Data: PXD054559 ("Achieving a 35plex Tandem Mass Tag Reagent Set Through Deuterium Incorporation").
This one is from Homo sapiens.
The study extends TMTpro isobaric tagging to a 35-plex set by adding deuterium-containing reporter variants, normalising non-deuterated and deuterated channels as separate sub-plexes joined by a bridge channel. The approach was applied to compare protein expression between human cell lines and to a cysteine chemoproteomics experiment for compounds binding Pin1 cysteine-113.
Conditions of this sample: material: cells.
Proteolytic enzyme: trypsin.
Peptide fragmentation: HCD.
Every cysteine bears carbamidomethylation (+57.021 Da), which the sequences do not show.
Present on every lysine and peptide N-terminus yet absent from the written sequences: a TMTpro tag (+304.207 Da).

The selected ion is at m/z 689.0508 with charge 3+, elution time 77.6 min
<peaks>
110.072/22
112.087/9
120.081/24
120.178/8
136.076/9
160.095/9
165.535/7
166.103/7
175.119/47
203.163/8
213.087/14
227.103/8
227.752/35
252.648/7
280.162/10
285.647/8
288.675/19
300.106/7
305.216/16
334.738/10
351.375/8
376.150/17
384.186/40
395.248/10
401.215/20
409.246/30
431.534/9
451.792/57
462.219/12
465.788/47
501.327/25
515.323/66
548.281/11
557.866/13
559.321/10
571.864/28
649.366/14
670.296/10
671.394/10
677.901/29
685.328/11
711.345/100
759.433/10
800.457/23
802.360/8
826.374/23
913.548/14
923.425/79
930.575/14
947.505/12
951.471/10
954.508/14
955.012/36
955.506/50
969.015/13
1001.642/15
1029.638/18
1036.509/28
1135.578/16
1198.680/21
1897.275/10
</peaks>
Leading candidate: RDLQLVLPDYFPER (high)
Molecular formula: C89[13C]7H150N22[15N]2O26; Calculated monoisotopic mass: 2064.1329 Da; Explained intensity: 63%; Bond coverage: 10 of 13; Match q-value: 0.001; From protein: BTB/POZ domain-containing protein KCTD12 (KCTD12, Q96CX2); Residues: 97-110; Species: Homo sapiens; Cleavage: one end was not made by the enzyme; Order not fixed by the main ion series: R1-D2, L3-Q4, P12-E13
Assignments:
112.087 → Imm-R-NH3
120.081 → Imm-F
136.076 → Imm-Y
175.119 → y1
213.087 → internal-PD
227.103 → internal-PE
280.162 → b2-NH3 2+
288.675 → b2 2+
305.216 → whole tag
376.150 → internal-PDY
384.186 → y3-NH3
401.215 → y3
409.246 → b4 2+
462.219 → y7 2+
465.788 → b5 2+
515.323 → b6 2+
548.281 → y4
559.321 → b2-NH3
571.864 → b7 2+
677.901 → b9 2+
711.345 → y5
759.433 → b10 2+
800.457 → b4-NH3
826.374 → y6
913.548 → b5-NH3
923.425 → y7
930.575 → b5
1001.642 → a6
1029.638 → b6
1036.509 → y8
1135.578 → y9